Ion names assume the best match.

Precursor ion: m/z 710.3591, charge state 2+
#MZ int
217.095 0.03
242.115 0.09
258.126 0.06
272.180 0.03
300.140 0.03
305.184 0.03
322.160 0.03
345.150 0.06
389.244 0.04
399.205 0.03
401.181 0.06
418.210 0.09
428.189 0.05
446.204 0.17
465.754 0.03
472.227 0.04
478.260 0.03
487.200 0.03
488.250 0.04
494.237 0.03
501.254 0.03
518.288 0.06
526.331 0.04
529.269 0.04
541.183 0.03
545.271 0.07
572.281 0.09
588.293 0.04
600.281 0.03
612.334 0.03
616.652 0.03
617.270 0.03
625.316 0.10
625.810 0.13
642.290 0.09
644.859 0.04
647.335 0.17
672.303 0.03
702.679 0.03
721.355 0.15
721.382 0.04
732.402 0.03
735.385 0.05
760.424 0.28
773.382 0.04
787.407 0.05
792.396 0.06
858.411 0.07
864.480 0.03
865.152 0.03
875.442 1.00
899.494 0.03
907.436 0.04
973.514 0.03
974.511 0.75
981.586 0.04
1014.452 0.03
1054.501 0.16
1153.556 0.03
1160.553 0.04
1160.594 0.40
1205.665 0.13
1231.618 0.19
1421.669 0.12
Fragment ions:
| m/z | ion |
|---|---|
| 389.244 | y3 +ITR |
| 518.288 | y4 +E |
| 647.335 | y5 +E |
| 760.424 | y6 +I |
| 875.442 | y7 +D |
| 974.511 | y8 +V |
| 1160.594 | y9 +W |
| 1231.618 | y10 +A |
| 446.204 | b4 |
| 545.271 | b5 +V |
| 773.382 | b7 +DI |
| 858.411 | y7-NH3 |
| 572.281 | y9-NH3 2+ |
| 242.115 | b3-H2O |
| 428.189 | b4-H2O |
| 642.290 | b6-H2O |
| 418.210 | a4 |
| 258.126 | internal-AW |
| 401.181 | internal-WVD |
| 487.200 | internal-DIEE |
Rank 1: TSAWVDIEEITR (prob. 99%)
Calculated monoisotopic mass: 1418.7042 Da; Backbone bonds with an ion: 8 of 11; From protein: S-adenosylmethionine synthase (metK, P0A819); Protein positions: 59-70; Taxon: Escherichia coli; Neutral mass: 1418.704 Da; Peptide ends: one end was not made by the enzyme

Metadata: The study's record names Saccharomyces cerevisiae and Escherichia coli str. K-12 substr. W3110. Ball-mill lysis, acetone or methanol/chloroform protein extraction, click-chemistry biotin tagging, enrichment on amino acid-blocked streptavidin beads with DTT elution, FASP tryptic digestion; nanoLC timsTOF Pro in PASEF mode. Sample details: extract: newly synthesised protein eluate (amino acid-blocked streptavidin beads). Enzyme used for proteolysis: trypsin. Data acquired on Bruker Daltonics timsTOF series.